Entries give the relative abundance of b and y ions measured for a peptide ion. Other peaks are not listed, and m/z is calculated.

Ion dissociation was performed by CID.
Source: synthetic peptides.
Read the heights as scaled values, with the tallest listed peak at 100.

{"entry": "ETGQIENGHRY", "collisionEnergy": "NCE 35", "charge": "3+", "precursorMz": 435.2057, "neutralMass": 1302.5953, "msms": [[182.081, 0.7, "y1"], [231.098, 0.4, "b2"], [238.124, 0.1, "y3 2+"], [266.635, 1.1, "y4 2+"], [288.119, 0.5, "b3"], [323.656, 8.6, "y5 2+"], [338.182, 0.3, "y2"], [388.178, 73.0, "y6 2+"], [444.720, 100.0, "y7 2+"], [475.241, 0.3, "y3"], [508.749, 2.8, "y8 2+"], [529.262, 6.8, "b5"], [532.263, 0.6, "y4"], [537.260, 11.8, "y9 2+"], [561.768, 0.9, "b10 2+"], [587.784, 0.5, "y10 2+"], [646.306, 0.8, "y5"], [658.304, 0.1, "b6"], [772.347, 0.1, "b7"], [775.348, 0.1, "y6"], [829.369, 0.1, "b8"], [888.432, 0.1, "y7"]]}

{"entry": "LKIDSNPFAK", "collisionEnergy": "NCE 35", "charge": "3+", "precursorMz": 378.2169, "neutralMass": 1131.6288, "msms": [[147.113, 1.3, "y1"], [178.139, 0.1, "b3 2+"], [183.113, 0.4, "y3 2+"], [218.150, 2.9, "y2"], [231.639, 53.7, "y4 2+"], [235.652, 1.0, "b4 2+"], [242.186, 4.7, "b2"], [279.168, 1.4, "b5 2+"], [288.661, 3.5, "y5 2+"], [332.177, 1.9, "y6 2+"], [336.190, 27.2, "b6 2+"], [355.270, 0.5, "b3"], [365.218, 7.9, "y3"], [384.716, 0.5, "b7 2+"], [389.690, 0.1, "y7 2+"], [446.232, 6.9, "y8 2+"], [458.250, 1.0, "b8 2+"], [462.271, 100.0, "y4"], [470.297, 2.1, "b4"], [493.769, 2.3, "b9 2+"], [510.280, 11.8, "y9 2+"], [557.329, 6.4, "b5"], [576.314, 1.4, "y5"], [663.346, 1.2, "y6"], [671.372, 7.8, "b6"], [768.425, 0.1, "b7"], [778.373, 0.4, "y7"], [891.457, 0.1, "y8"], [915.493, 0.1, "b8"]]}

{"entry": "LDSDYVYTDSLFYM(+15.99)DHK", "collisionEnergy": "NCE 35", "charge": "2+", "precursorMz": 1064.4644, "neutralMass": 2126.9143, "msms": [[316.150, 1.1, "b3"], [399.199, 2.3, "y3"], [431.177, 4.1, "b4"], [546.234, 9.9, "y4"], [594.241, 11.3, "b5"], [636.782, 1.4, "y10 2+"], [693.309, 18.5, "b6"], [709.297, 18.9, "y5"], [718.314, 5.6, "y11 2+"], [767.848, 8.7, "y12 2+"], [849.379, 26.9, "y13 2+"], [856.366, 55.3, "y6"], [856.372, 55.3, "b7"], [906.893, 4.0, "y14 2+"], [950.409, 58.1, "y15 2+"], [957.420, 6.4, "b8"], [969.450, 13.8, "y7"], [1056.482, 33.6, "y8"], [1072.447, 1.9, "b9"], [1159.479, 4.4, "b10"], [1171.509, 35.0, "y9"], [1272.557, 68.0, "y10"], [1272.563, 68.0, "b11"], [1419.631, 7.4, "b12"], [1435.620, 100.0, "y11"], [1534.688, 21.7, "y12"], [1582.695, 2.1, "b13"], [1697.752, 2.0, "y13"], [1729.730, 1.7, "b14"], [1812.779, 0.3, "y14"], [1844.757, 4.3, "b15"], [1981.816, 2.2, "b16"]]}

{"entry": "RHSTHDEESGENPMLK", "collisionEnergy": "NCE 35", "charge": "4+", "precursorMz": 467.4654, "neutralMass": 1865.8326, "msms": [[147.113, 3.6, "y1"], [147.587, 0.3, "b2 2+"], [191.103, 0.1, "b3 2+"], [196.122, 0.1, "y3 2+"], [207.107, 0.3, "b5 3+"], [244.649, 33.2, "y4 2+"], [245.449, 1.8, "b6 3+"], [260.197, 3.1, "y2"], [288.463, 1.6, "b7 3+"], [294.167, 1.5, "b2"], [301.670, 22.9, "y5 2+"], [310.157, 1.0, "b5 2+"], [331.478, 8.3, "b8 3+"], [360.488, 23.5, "b9 3+"], [366.191, 5.8, "y6 2+"], [367.670, 8.3, "b6 2+"], [379.495, 8.9, "b10 3+"], [381.199, 1.1, "b3"], [391.237, 6.3, "y3"], [394.702, 9.0, "y7 2+"], [422.510, 100.0, "b11 3+"], [432.191, 8.0, "b7 2+"], [438.218, 6.2, "y8 2+"], [460.524, 56.2, "b12 3+"], [462.538, 2.0, "y12 3+"], [482.247, 0.8, "b4"], [488.290, 66.1, "y4"], [492.875, 9.3, "b13 3+"], [496.221, 0.5, "y13 3+"], [496.713, 32.2, "b8 2+"], [502.740, 10.6, "y9 2+"], [525.232, 1.9, "y14 3+"], [536.555, 9.5, "b14 3+"], [540.229, 30.8, "b9 2+"], [567.261, 1.6, "y10 2+"], [568.739, 27.1, "b10 2+"], [574.250, 36.4, "b15 3+"], [602.333, 45.7, "y5"], [619.306, 8.7, "b5"], [624.774, 9.8, "y11 2+"], [633.261, 74.3, "b11 2+"], [690.282, 37.3, "b12 2+"], [693.304, 0.1, "y12 2+"], [731.376, 6.3, "y6"], [734.333, 0.5, "b6"], [738.809, 2.2, "b13 2+"], [788.397, 4.0, "y7"], [804.329, 8.4, "b14 2+"], [863.375, 0.2, "b7"], [875.429, 1.2, "y8"], [1004.472, 0.1, "y9"]]}

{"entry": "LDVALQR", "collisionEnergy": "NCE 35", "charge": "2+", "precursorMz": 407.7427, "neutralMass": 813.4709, "msms": [[175.119, 6.0, "y1"], [229.118, 46.9, "b2"], [244.153, 0.1, "y4 2+"], [293.687, 11.2, "y5 2+"], [303.178, 17.9, "y2"], [328.187, 25.0, "b3"], [351.201, 0.5, "y6 2+"], [399.224, 46.5, "b4"], [416.262, 43.7, "y3"], [487.299, 75.8, "y4"], [512.308, 9.6, "b5"], [586.367, 100.0, "y5"], [640.366, 4.5, "b6"], [701.394, 11.8, "y6"]]}

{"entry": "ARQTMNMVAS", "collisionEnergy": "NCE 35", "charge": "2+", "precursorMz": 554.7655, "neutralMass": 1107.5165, "msms": [[177.087, 4.5, "y2"], [228.146, 0.9, "b2"], [276.155, 1.3, "y3"], [351.671, 0.1, "b6 2+"], [356.204, 0.6, "b3"], [407.196, 1.5, "y4"], [417.191, 3.9, "b7 2+"], [466.726, 46.1, "b8 2+"], [502.244, 100.0, "b9 2+"], [519.247, 0.8, "y9 2+"], [521.239, 2.6, "y5"], [588.292, 4.9, "b5"], [652.279, 0.6, "y6"], [702.335, 2.9, "b6"], [753.327, 0.3, "y7"], [833.376, 10.7, "b7"], [881.386, 0.6, "y8"], [932.444, 33.9, "b8"], [1003.481, 1.1, "b9"], [1037.487, 0.1, "y9"]]}